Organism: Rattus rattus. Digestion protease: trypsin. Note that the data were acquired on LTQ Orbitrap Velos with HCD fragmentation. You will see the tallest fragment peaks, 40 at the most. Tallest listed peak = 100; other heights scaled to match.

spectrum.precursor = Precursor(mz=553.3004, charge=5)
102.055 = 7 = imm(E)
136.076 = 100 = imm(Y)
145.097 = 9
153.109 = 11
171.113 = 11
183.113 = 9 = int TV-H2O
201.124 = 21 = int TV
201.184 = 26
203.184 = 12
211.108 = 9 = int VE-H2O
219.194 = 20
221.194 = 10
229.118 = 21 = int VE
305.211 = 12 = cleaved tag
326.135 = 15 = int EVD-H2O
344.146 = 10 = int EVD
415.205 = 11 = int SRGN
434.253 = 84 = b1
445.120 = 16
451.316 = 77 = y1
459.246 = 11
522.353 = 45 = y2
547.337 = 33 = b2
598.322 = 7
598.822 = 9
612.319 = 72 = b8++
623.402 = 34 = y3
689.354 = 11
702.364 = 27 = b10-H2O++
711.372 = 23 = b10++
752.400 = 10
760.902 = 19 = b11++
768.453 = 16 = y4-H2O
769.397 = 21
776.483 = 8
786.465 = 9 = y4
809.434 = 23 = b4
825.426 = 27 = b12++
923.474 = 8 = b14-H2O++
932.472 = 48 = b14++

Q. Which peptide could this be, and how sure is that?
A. [+304.2054]-EIFDSRGNPTVEVDLYTAK[+304.2054], probability 99%

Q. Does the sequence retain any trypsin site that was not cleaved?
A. No cut occurred after R6, so the count is 1.

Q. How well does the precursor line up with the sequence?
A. We calculate m/z 553.3022, so the error is -3.3 ppm.

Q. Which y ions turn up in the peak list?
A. y1, y2, y3 and y4.

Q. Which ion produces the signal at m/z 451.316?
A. The m/z 451.316 peak is y1, meaning the last residue (K), charge 1+.